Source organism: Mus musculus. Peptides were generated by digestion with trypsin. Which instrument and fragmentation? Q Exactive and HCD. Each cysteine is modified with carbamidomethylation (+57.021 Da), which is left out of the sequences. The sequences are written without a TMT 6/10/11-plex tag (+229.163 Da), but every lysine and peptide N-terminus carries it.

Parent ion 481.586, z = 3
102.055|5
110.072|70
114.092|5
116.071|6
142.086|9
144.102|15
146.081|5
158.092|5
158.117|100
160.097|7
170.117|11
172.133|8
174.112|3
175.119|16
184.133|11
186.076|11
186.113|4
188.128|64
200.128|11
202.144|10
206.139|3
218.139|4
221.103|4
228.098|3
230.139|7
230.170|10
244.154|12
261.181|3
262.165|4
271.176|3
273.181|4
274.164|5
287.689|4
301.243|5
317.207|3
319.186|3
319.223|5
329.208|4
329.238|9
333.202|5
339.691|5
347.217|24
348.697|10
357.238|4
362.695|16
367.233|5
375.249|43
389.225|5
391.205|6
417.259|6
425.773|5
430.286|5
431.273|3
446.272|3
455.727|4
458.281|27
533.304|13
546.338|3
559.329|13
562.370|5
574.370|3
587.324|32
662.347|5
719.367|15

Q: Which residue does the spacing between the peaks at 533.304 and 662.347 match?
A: Between the peaks lies a gap of 129.043, matching glutamate (E), for which the residue mass is 129.043.

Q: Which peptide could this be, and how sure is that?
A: VEEHGESSALR, probability 99%

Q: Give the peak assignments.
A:
* 175.119 = y1
* 446.272 = y4
* 533.304 = y5
* 662.347 = y6
* 719.367 = y7
* 329.238 = b1
* 458.281 = b2
* 587.324 = b3
* 362.695 = b4(2+)
* 391.205 = b5(2+)
* 455.727 = b6(2+)
* 158.092 = y1-NH3
* 271.176 = y2-NH3
* 301.243 = a1
* 430.286 = a2
* 559.329 = a3
* 102.055 = imm. E
* 110.072 = imm. H
* 230.170 = intact tag

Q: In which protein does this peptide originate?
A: Obscurin (Obscn, A2AAJ9), residues 159 to 169.

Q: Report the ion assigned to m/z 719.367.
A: The peak at m/z 719.367 is y7: the last 7 residues (GESSALR), charge 1+.